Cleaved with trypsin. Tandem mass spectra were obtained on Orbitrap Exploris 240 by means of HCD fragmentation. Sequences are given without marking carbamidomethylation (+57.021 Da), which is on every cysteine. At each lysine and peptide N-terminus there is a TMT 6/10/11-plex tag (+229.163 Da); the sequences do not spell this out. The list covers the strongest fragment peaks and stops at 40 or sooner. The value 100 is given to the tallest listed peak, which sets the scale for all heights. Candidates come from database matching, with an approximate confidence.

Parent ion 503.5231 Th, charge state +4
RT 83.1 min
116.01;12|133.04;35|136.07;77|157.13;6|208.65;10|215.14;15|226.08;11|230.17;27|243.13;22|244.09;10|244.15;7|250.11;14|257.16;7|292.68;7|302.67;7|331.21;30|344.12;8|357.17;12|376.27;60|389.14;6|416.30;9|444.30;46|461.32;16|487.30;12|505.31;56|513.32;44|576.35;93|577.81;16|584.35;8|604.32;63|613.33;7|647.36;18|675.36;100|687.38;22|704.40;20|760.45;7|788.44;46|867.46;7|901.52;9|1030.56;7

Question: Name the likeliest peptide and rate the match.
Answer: TICAILENYQAEK
Certainty: 0.99

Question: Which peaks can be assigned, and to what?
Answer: {"Imm-C(cam)": 133.04, "Imm-Y": 136.07, "int LE-CO": 215.14, "int EN-H2O": 226.08, "intact tag": 230.17, "int LE": 243.13, "int EN": 244.09, "y2-H2O++": 244.15, "b1": 331.21, "int LEN": 357.17, "y1": 376.27, "a2": 416.30, "b2": 444.30, "y2-H2O": 487.30, "y2": 505.31, "y3": 576.35, "b3": 604.32, "a4": 647.36, "b4": 675.36, "y4-NH3": 687.38, "y4": 704.40, "a5": 760.45, "b5": 788.44, "y5": 867.46, "b6": 901.52, "b7": 1030.56}

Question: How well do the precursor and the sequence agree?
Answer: Theoretical m/z 503.5288; mass error -11.4 ppm.

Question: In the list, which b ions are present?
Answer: b1, b2, b3, b4, b5, b6 and b7.